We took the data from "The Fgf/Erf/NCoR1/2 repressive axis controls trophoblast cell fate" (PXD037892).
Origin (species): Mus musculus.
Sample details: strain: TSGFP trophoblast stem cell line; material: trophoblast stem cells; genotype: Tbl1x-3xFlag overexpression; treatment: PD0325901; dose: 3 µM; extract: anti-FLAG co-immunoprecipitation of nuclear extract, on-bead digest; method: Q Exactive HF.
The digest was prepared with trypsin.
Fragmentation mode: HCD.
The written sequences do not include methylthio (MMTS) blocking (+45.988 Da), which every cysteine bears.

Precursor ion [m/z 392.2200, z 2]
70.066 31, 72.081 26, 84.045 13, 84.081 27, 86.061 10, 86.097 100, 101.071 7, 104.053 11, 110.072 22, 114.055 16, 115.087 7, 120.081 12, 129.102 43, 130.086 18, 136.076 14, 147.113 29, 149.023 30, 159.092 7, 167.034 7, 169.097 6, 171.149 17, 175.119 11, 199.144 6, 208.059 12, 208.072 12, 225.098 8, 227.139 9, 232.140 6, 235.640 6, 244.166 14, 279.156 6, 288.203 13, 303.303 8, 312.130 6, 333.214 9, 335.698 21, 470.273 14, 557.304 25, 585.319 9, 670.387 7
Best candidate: [Acetyl]-ALSHSVK (confidence 99%)
Modified residues: acetylation on the N-terminus | Chemical formula: C34H58N10O11 | Mass error: -4.1 ppm | Matched intensity: 62% | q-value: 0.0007 | Protein: U7 snRNA-associated Sm-like protein LSm10 (Lsm10, Q8QZX5) | Residues: 2-8 | Species: Mus musculus | Measured neutral mass: 782.425 Da | Residues the ladder does not order: S5-V6
Peak assignments: imm. V (72.08); imm. K-NH3 (84.08); a1 (86.06); imm. L/I (86.10); imm. H (110.07); b1 (114.06); y1-H2O (129.10); y1-NH3 (130.09); y1 (147.11); a2 (199.14); SH internal (225.10); b2 (227.14); y4²⁺ (235.64); y5²⁺ (279.16); SHS internal (312.13); y3 (333.21); y6²⁺ (335.70); y4 (470.27); y5 (557.30); y6 (670.39)